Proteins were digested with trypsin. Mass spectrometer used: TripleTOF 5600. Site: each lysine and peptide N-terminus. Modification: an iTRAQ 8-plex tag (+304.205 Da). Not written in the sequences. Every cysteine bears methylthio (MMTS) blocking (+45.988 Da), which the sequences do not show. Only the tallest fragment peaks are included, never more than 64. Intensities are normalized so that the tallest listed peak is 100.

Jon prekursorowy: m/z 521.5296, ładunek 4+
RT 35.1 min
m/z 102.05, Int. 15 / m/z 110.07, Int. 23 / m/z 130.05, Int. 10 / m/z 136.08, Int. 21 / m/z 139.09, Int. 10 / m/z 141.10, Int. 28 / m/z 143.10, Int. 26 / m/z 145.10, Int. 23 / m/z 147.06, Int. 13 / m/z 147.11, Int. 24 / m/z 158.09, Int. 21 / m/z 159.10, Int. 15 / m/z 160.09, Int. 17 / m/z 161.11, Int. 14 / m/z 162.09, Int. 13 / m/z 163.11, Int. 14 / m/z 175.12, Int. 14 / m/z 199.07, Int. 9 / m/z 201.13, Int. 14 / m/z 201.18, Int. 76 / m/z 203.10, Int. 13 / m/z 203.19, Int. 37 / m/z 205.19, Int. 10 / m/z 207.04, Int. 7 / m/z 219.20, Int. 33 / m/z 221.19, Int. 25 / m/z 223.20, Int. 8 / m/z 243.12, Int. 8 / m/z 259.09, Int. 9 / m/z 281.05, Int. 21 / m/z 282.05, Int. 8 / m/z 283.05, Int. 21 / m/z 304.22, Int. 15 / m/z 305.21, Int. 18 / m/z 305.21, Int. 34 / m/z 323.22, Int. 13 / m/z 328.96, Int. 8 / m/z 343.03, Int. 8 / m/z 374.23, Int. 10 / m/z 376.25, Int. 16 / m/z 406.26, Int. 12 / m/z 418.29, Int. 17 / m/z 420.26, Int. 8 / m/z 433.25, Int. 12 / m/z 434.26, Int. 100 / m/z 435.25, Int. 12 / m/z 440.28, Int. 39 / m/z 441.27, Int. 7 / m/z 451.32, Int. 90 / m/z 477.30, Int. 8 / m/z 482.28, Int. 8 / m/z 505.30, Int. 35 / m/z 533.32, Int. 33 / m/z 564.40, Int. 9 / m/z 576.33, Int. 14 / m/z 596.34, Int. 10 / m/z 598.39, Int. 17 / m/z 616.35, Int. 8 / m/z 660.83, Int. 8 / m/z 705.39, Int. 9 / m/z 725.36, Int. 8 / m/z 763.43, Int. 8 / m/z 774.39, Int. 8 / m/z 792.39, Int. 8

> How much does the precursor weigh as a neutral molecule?
By the relation M = (m/z − 1.00728) × 4, M is 2082.089 Da.

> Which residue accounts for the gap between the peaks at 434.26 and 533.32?
The gap comes to 99.06. The residue that fits is valine (V), residue mass 99.07.

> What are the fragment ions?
{"451.32": "y1", "598.39": "y2", "482.28": "y5^2", "660.83": "y8^2", "725.36": "y9^2", "434.26": "b1", "533.32": "b2", "763.43": "b4", "406.26": "a1", "102.05": "Imm-E", "110.07": "Imm-H", "305.21": "cleaved tag"}

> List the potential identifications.
EVTEEDLNNHFK
Probability correct: 99%

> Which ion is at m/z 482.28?
m/z 482.28, ion y5^2, the last 5 residues (NNHFK), charge 2+.